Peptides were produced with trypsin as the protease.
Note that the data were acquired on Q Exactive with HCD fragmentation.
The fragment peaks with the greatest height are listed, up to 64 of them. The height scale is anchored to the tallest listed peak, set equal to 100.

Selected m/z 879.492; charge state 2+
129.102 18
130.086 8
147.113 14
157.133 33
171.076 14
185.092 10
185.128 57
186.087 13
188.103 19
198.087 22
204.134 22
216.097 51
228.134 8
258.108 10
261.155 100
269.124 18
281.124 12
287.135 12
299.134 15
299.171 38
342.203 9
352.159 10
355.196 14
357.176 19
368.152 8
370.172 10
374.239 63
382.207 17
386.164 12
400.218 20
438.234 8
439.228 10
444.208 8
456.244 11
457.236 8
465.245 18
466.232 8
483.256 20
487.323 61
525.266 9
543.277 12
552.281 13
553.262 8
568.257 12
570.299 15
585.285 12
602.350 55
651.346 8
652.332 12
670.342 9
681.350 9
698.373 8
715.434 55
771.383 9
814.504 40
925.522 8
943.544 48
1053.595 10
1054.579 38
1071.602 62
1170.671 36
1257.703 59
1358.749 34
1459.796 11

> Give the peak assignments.
147.113 is y1 +K; 204.134 is y2 +G; 261.155 is y3 +G; 374.239 is y4 +L; 487.323 is y5 +L; 602.350 is y6 +D; 715.434 is y7 +L; 814.504 is y8 +V; 943.544 is y9 +E; 1071.602 is y10 +Q; 1170.671 is y11 +V; 1257.703 is y12 +S; 1358.749 is y13 +T; 1459.796 is y14 +T; 185.128 is b2 +LA; 299.171 is b3 +N; 400.218 is b4 +T; 129.102 is y1-H2O; 130.086 is y1-NH3; 1053.595 is y10-H2O; 1054.579 is y10-NH3; 382.207 is b4-H2O; 483.256 is b5-H2O; 670.342 is b7-NH3; 157.133 is a2; 186.087 is int(AN); 188.103 is int(NT-CO); 198.087 is int(NT-H2O); 216.097 is int(NT); 228.134 is int(VQ); 258.108 is int(QE); 269.124 is int(ANT-H2O); 287.135 is int(ANT); 342.203 is int(EVL); 357.176 is int(VQE); 444.208 is int(SVQE); 456.244 is int(VQEV)

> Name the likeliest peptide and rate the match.
LANTTSVQEVLDLLGGK
Posterior probability: 90%